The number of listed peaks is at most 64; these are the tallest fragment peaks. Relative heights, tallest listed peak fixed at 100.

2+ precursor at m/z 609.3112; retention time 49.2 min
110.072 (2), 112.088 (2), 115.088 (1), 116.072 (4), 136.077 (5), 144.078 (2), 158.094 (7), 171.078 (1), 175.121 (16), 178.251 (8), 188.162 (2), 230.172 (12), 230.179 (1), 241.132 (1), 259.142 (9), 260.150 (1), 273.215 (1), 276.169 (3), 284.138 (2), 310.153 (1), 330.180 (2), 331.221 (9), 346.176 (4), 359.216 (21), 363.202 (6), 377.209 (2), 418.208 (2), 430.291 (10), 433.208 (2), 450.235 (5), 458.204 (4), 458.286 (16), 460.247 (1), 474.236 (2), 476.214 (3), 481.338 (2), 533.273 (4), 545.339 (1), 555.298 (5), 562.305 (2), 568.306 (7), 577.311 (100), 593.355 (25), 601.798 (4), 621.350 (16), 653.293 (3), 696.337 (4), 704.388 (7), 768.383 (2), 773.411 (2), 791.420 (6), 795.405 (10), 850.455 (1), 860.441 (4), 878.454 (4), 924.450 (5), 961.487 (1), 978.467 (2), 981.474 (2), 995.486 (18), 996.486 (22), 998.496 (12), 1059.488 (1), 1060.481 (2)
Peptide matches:
  [+229.1629]-EVYM[+15.9949]SSTR, near certain, 99%
Modified residues: a TMT 6/10/11-plex tag on the N-terminus and oxidation on M4; Mass error: +9.7 ppm; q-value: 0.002; Taxon: Desulfitobacterium hafniense
Peak annotations: immonium R-NH3 at 112.088 | immonium Y at 136.077 | y1-NH3 at 158.094 | y1 at 175.121 | tag ion at 230.172 | y2-NH3 at 259.142 | y2 at 276.169 | a1 at 331.221 | y3-NH3 at 346.176 | b1 at 359.216 | y3 at 363.202 | a2 at 430.291 | y4-NH3 at 433.208 | y4 at 450.235 | b2 at 458.286 | y5-CH4SO at 533.273 | p-CH4SO++ at 577.311 | a3 at 593.355 | b3 at 621.350 | y6-CH4SO at 696.337 | b4-CH4SO at 704.388 | b4 at 768.383 | b5-CH4SO at 791.420 | y7-CH4SO at 795.405 | b6-CH4SO at 878.454 | b6-H2O at 924.450

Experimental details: Sample from Desulfitobacterium hafniense DCB-2. Sample details: strain: DCB-2; material: cells; extract: OFF-Gel peptide fraction; fraction: 05. Digestion of the proteins employed trypsin. Fragmentation: HCD; instrument: Orbitrap Fusion Lumos.